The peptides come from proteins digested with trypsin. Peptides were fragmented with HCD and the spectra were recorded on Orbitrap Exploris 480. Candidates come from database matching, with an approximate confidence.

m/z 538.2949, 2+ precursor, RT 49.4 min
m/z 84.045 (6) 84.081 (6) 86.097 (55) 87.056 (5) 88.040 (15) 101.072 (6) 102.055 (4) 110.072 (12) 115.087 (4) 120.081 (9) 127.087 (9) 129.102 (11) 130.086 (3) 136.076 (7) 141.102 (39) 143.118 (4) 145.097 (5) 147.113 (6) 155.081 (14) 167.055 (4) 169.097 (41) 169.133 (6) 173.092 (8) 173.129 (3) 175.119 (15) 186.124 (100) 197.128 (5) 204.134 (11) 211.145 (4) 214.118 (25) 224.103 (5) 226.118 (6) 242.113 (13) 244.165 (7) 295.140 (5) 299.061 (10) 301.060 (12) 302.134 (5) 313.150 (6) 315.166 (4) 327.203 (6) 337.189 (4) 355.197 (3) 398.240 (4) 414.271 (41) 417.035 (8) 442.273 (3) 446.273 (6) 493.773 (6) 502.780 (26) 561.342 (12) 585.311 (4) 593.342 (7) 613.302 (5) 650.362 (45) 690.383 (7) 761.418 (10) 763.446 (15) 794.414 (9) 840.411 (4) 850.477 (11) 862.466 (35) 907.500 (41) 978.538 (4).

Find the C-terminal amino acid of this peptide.
R, arginine.

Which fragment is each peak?
ion	m/z
y1 +R	175.119
y4 +SAI	446.273
y5 +F	593.342
y6 +G	650.362
y7 +I	763.446
y8 +S	850.477
y9 +G	907.500
y10^2+ +P	502.780
b2 +AP	169.097
b3 +G	226.118
b4 +S	313.150
y10-18^2+	493.773
b4-18	295.140
a2	141.102
PGS-18 internal	224.103
PGS internal	242.113
GSIG internal	315.166
PGSI internal	355.197
imm. L/I	86.097
imm. F	120.081

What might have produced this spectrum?
APGSIGFSAIR [0.90]

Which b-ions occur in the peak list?
b2, b3 and b4.

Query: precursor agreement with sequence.
By calculation the m/z is 538.2984, which means an error of -6.5 ppm.

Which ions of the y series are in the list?
y1, y4, y5, y6, y7, y8, y9 and y10.